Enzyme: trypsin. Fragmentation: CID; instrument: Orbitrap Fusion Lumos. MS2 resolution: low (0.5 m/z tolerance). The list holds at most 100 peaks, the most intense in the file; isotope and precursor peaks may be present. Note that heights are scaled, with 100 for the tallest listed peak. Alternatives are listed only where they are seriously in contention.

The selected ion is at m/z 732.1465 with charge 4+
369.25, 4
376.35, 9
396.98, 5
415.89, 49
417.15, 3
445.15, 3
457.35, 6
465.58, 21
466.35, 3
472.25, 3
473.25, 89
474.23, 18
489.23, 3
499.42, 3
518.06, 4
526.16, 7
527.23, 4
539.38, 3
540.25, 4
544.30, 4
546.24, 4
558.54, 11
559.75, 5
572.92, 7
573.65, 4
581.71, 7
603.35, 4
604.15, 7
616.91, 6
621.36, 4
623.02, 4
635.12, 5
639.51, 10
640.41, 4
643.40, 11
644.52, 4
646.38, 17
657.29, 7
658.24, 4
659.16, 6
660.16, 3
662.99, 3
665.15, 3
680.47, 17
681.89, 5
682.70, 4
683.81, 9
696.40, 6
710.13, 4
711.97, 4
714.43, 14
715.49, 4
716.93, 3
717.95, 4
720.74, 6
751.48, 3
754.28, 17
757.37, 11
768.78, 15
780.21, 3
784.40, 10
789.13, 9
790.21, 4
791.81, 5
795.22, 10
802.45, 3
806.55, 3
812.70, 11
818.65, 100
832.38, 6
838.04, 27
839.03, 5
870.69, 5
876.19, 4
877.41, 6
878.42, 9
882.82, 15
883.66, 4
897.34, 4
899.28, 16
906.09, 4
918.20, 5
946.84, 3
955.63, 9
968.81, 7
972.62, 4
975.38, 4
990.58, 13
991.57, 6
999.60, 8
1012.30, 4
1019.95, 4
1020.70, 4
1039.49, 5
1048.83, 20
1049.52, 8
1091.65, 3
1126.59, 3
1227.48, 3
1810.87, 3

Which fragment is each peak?
y1 376.35
y2 473.25
y3²⁺ 415.89
y4²⁺ 465.58
y5²⁺ 558.54
y7²⁺ 680.47
y8²⁺ 754.28
y10²⁺ 882.82
y11²⁺ 918.20
y12²⁺ 968.81
y13³⁺ 683.81
y15³⁺ 757.37
y16³⁺ 795.22
y17³⁺ 838.04
y19³⁺ 899.28
b5 544.30
b6 657.29
b7 714.43
b8 877.41
b9 990.58
b10 1091.65
b16 1810.87
b16²⁺ 906.09
b18²⁺ 1048.83
y3-H2O 812.70
b6-H2O 639.51
b7-H2O 696.40
b9-H2O 972.62
b12²⁺ or y12³⁺ 646.38
y2 M+1 474.23
b6-H2O M+1 640.41
b6 M+1 658.24
b7 M+1 715.49
b9 M+1 991.57

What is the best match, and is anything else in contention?
ETAIELGYLTAEQFDEWVK(tmt)PK(tmt) [99%]

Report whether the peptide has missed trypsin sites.
Zero.

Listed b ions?
b5, b6, b7, b8, b9, b10, b16 and b18.